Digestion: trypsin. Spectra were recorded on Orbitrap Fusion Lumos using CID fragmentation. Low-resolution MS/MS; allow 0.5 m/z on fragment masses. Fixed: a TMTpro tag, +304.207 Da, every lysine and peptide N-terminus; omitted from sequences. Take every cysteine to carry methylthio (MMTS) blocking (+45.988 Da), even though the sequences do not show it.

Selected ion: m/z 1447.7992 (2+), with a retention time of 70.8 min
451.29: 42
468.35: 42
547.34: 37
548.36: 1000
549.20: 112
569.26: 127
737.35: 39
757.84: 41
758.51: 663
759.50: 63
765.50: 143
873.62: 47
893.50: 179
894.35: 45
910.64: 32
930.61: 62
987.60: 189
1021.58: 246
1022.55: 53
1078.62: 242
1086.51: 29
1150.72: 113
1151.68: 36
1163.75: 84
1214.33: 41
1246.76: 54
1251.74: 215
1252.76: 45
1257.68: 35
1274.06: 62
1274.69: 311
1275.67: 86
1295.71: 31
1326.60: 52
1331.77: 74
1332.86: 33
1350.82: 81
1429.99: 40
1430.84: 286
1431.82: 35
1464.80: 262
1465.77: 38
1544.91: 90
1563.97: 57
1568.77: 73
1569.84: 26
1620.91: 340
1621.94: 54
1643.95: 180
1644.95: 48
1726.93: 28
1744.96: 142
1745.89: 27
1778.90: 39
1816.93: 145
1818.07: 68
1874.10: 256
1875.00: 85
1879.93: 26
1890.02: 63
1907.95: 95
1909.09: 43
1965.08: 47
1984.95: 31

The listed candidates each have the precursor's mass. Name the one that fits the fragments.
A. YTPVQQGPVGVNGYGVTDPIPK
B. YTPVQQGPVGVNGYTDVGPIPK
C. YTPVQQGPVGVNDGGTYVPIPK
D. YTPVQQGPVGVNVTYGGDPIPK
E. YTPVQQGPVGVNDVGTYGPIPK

Best fit: D
The counts of b and y ions that match are 22 for A, 21 for B, 22 for C, 30 for D and 21 for E.

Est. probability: 0.99
Matched peaks: 451.29 y1, 548.36 y2, 758.51 y4, 873.62 y5, 930.61 y6, 987.60 y7, 1150.72 y8, 1251.74 y9, 1350.82 y10, 1464.80 y11, 1563.97 y12, 1620.91 y13, 1816.93 y15, 1874.10 y16, 1163.75 y20^2, 1214.33 y21^2, 468.35 b1, 569.26 b2, 765.50 b4, 893.50 b5, 1021.58 b6, 1078.62 b7, 1274.69 b9, 1331.77 b10, 1430.84 b11, 1544.91 b12, 1643.95 b13, 1744.96 b14, 1907.95 b15, 1965.08 b16, 1257.68 b9-17, 1726.93 b14-18, 1890.02 b15-18, 1246.76 a9, 549.20 y2 isotope, 759.50 y4 isotope, 894.35 b5 isotope, 1022.55 b6 isotope, 1151.68 y8 isotope, 1252.76 y9 isotope, 1275.67 b9 isotope, 1431.82 b11 isotope, 1465.77 y11 isotope, 1621.94 y13 isotope, 1644.95 b13 isotope, 1745.89 b14 isotope, 1818.07 y15 isotope, 1875.00 y16 isotope, 1909.09 b15 isotope